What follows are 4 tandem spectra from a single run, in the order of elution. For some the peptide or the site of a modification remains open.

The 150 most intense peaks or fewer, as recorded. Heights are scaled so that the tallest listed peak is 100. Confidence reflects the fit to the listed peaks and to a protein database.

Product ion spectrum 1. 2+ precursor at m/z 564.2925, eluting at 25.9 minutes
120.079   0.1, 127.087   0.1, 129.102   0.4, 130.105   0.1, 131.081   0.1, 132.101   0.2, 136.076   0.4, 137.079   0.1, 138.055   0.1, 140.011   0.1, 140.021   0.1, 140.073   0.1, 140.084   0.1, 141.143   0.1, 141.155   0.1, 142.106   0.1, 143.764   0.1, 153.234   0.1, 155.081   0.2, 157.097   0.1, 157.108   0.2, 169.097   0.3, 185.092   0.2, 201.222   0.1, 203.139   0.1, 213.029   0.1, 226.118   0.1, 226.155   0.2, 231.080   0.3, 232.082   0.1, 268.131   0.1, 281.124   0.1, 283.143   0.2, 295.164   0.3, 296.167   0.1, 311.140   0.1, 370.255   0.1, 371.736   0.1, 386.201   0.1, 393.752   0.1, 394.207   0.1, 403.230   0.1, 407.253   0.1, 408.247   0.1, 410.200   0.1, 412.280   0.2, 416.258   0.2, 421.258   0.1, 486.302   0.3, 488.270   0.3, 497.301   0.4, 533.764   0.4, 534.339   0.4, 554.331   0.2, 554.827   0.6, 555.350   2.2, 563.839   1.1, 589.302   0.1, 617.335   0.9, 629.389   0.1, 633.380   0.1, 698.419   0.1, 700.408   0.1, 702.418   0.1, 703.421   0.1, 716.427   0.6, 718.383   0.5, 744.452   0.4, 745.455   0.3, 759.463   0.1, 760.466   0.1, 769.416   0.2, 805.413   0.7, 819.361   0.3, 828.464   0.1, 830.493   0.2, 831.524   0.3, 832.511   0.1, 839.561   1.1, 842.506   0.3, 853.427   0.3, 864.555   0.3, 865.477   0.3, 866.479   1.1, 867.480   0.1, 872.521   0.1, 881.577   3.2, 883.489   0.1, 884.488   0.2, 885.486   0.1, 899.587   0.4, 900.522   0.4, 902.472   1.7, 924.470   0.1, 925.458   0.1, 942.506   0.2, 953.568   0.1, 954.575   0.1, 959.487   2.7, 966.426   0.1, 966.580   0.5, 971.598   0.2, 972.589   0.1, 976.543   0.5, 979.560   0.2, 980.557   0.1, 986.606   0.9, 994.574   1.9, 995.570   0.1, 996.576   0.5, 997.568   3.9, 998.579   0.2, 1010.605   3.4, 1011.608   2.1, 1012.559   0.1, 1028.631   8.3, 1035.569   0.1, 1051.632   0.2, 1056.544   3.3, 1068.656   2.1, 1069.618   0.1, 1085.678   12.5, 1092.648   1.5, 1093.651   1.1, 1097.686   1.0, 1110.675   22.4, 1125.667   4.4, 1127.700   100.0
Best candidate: APGPSTGSGRAGL
Confidence in the match: 80%
Lower-ranked matches: anything else (prob. 20%)
Explained peaks: 132.101 y1; 169.097 b2; 226.118 b3; 394.207 y9-H2O++; 410.200 b5; 416.258 y4; 617.335 y7; 718.383 y8; 805.413 y9; 902.472 y10; 959.487 y11; 1056.544 y12
Another precursor seems to contribute: SPNQARAQAAL, 2+, precursor 563.80. Ions: 185.092 b2; 203.139 y2; 700.408 y7; 828.464 y8; 853.427 b8; 924.470 b9; 942.506 y9

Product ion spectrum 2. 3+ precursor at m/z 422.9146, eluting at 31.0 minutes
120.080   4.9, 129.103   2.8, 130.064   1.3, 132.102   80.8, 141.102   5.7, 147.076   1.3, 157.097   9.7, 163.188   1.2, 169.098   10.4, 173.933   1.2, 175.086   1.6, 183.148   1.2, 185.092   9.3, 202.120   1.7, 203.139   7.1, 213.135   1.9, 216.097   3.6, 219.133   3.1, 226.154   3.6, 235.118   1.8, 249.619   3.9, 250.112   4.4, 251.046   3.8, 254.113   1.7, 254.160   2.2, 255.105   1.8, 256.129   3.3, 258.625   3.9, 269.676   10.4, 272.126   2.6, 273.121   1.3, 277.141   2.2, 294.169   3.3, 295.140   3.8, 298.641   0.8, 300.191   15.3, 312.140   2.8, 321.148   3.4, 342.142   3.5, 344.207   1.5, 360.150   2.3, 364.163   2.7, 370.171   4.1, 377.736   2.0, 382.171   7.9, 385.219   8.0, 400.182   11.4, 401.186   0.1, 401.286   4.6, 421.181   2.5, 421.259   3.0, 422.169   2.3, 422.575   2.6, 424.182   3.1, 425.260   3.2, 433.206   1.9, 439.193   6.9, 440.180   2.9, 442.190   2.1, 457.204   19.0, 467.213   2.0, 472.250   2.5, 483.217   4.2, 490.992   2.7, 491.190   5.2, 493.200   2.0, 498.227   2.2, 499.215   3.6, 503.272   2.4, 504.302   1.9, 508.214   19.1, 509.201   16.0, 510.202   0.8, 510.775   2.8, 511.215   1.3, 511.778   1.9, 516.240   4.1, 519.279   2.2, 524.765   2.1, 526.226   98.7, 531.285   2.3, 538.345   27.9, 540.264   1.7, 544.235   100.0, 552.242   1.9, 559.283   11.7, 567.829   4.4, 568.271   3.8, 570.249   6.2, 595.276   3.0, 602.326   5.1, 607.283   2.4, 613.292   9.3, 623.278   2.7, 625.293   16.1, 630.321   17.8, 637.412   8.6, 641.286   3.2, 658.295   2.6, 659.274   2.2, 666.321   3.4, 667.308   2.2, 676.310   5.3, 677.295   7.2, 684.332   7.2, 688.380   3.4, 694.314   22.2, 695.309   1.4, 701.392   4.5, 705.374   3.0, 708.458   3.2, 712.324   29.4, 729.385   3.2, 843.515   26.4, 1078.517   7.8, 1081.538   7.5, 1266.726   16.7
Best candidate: RLDSSAVHRIL
Confidence in the match: 98%
Mods: none
Calculated mass: 1265.7204 Da
From protein: Intermembrane lipid transfer protein VPS13B (VPS13B, Q7Z7G8)
Residues the ladder does not order: R1-D3, R9-I10
Explained peaks: 132.102 y1; 269.676 y4++; 385.219 b3; 401.286 y3; 472.250 b4; 531.285 a5; 538.345 y4; 559.283 b5; 602.326 a6; 613.292 b6-NH3; 630.321 b6; 637.412 y5; 701.392 a7; 729.385 b7; 1266.726 prec
Another precursor seems to contribute: SPSQGSPAL, 2+, precursor 422.21. Ions: 185.092 b2; 203.139 y2; 272.126 b3; 300.191 y3; 400.182 b4; 457.204 b5; 544.235 b6; 641.286 b7; 712.324 b8

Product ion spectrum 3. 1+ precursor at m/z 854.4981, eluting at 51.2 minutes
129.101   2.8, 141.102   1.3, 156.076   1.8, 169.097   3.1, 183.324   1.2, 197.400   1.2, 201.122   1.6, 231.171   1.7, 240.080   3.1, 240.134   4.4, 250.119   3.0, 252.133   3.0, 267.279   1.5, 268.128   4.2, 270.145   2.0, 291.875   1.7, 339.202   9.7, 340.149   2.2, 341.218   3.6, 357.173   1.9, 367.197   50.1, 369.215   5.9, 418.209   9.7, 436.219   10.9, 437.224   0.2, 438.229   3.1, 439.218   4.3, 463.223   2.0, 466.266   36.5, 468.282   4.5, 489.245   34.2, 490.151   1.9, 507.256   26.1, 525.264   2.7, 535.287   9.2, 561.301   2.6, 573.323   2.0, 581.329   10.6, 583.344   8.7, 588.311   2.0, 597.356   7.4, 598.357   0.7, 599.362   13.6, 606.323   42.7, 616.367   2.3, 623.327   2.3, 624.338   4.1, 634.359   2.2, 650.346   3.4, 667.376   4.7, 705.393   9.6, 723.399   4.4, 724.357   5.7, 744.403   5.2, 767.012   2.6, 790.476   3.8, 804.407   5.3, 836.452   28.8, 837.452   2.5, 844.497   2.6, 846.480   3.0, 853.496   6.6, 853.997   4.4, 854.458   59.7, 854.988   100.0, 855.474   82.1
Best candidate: APTPVSAVL
Confidence in the match: 75%
Lower-ranked matches: LASPPSAVI (prob. 15%)
Another sequence also explains some of the peaks.
Explained peaks under the best match: 141.102 a2; 169.097 b2; 231.171 y2; 270.145 b3; 339.202 a4; 367.197 b4; 466.266 b5; 535.287 b6-H2O; 606.323 b7-H2O; 624.338 b7; 705.393 b8-H2O; 723.399 b8

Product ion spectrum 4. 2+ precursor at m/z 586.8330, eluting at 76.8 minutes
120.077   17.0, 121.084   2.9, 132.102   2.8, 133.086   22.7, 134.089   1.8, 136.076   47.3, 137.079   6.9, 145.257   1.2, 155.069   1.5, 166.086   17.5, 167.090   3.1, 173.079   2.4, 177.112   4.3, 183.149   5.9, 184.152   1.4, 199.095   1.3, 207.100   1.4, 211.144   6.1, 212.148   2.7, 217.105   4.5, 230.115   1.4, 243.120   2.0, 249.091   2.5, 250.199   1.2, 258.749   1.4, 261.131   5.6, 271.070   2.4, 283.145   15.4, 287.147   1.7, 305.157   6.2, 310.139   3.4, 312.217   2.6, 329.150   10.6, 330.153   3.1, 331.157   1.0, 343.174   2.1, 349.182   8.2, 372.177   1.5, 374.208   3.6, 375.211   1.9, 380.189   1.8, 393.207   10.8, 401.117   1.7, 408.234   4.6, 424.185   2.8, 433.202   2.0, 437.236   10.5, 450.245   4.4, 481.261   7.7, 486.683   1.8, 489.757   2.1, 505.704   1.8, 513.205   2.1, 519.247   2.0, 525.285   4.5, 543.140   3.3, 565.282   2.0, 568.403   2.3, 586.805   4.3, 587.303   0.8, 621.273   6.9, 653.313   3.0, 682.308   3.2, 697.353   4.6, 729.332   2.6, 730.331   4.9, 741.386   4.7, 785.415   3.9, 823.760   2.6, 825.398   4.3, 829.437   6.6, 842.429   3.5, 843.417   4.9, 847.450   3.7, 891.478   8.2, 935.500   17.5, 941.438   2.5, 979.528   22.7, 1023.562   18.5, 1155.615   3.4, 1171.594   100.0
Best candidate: no reliable match

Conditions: Species of origin: Homo sapiens. Experimental condition: strain: C1R.B*07:02; material: B-lymphoblastoid cells; genotype: transfected with HLA-B*07:02; treatment: uninfected; extract: HLA class I peptides immunopurified with W6/32 antibody; fraction: pool 7. No protease was used to prepare these peptides. These spectra were measured on Q Exactive.